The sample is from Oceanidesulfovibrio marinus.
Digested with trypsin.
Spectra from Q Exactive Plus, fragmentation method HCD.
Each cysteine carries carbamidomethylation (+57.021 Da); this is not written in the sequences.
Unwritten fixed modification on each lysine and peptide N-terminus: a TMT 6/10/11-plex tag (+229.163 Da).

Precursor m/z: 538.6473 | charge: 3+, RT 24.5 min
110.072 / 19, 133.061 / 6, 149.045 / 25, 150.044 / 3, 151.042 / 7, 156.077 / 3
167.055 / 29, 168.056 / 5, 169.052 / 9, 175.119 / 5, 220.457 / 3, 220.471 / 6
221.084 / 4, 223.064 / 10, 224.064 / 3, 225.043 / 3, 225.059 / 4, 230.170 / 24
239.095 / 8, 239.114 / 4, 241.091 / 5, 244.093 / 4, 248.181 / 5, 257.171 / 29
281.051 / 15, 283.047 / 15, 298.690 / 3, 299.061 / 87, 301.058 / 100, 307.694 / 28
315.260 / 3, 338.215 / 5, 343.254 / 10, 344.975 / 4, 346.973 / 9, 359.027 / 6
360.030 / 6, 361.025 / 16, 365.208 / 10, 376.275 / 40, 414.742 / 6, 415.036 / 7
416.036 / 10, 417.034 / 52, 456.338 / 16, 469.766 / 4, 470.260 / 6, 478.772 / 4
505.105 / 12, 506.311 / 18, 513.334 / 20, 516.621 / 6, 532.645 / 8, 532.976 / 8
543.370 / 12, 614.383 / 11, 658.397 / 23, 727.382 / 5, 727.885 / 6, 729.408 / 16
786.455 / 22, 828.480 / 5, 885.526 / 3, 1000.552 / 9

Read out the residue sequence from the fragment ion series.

Precursor at m/z 538.6473 and 3+, hence neutral mass 1612.920 Da.

y ions read from the C-terminal end; the starting point is water plus a proton (19.018):
y1 376.275: +357.257 = K(+229.16)
y2 513.334: +137.059 = H
y3 614.383: +101.049 = T
y4 729.408: +115.025 = D
y5 828.480: +99.072 = V
Delta mass, final y ion to intact peptide (MH+): 785.45 = a stretch of undetermined residues

The b series is read from the N-terminus and starts from a proton (1.007):
b1 343.254: +342.247 = L/I with the terminal +229.16
b2 456.338: +113.084 = L/I
b3 543.370: +87.032 = S
b4 658.397: +115.027 = a mass that would fit D
b5 786.455: +128.058 = Q
b6 885.526: +99.071 = V
b7 1000.552: +115.026 = D
MH+ minus water minus the last b ion: 595.36 = a stretch of undetermined residues

Partial sequence: LLS[gap 115.027]QVDTHK. Each L may be isoleucine.

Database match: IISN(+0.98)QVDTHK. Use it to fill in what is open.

The gap of 115.027 is N(+0.98), calculated 115.027.
Calculated mass 1612.919 Da; observed 1612.920 Da.

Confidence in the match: 0.99
Fragment ions: y1 376.275 | y2^2+ 257.171 | y3^2+ 307.694 | tag ion 230.170 | b4 658.397 | b5 786.455 | y2 513.334 | H immonium 110.072 | b2 456.338 | y4 729.408 | b3 543.370 | y3 614.383 | b1 343.254 | y4^2+ 365.208 | b7 1000.552 | precursor-NH3^3+ 532.976 | precursor-H2O^3+ 532.645 | y5^2+ 414.742 | y6-NH3^2+ 470.260 | y5 828.480 | y6^2+ 478.772 | y6-H2O^2+ 469.766 | a1 315.260 | y3-H2O^2+ 298.690 | b6 885.526